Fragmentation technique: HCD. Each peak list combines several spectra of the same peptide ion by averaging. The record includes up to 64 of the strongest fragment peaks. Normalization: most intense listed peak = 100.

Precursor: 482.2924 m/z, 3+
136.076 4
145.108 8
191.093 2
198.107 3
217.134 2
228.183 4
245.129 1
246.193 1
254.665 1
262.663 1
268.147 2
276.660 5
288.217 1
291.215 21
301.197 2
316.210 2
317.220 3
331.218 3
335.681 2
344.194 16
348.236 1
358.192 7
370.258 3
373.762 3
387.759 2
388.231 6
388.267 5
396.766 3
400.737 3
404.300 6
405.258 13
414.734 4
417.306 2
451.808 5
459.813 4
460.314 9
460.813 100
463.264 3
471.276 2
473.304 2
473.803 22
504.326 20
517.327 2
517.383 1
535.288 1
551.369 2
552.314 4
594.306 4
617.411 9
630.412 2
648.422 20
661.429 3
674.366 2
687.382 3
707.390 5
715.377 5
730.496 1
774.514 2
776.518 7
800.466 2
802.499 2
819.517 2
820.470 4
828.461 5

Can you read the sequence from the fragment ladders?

The 3+ precursor ion, m/z 482.2924, has neutral mass 1443.855 Da.

y ions read from the C-terminal end; the starting point is water plus a proton (19.018):
y1 291.215: +272.197 = K(+144.10)
y2 405.258: +114.043 = N
y3 504.326: +99.068 = V
y4 617.411: +113.085 = L/I
y5 730.496: +113.085 = L/I
Subtract the last y ion from the whole peptide (MH+): 714.37 = unidentified residues

b series, N-terminal residue first, counted from a proton (1.007):
b ion 552.314: +551.307 = unidentified residues
b ion 715.377: +163.063 = Y
b ion 828.461: +113.084 = L/I

That gives <gap 551.307>YLLVNK[iTRAQ4plex]; these steps do not settle the rest. I and L are not distinguished.

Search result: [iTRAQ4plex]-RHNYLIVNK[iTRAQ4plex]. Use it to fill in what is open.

- [iTRAQ4plex]-RHN: calculated 551.305, observed 551.307
Total: 1443.855 Da calculated, 1443.855 Da from the precursor.

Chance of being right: 0.99
Ions assigned:
y1: 291.215
y2: 405.258
y3: 504.326
y4: 617.411
y5: 730.496
b3: 552.314
b3 2+: 276.660
b4: 715.377
b4 2+: 358.192
b5: 828.461
b5 2+: 414.734
b6 2+: 471.276
y2-NH3: 388.231
b3-NH3: 535.288
b3-NH3 2+: 268.147
a4: 687.382
a5: 800.466
Imm-Y: 136.076
tag ion: 145.108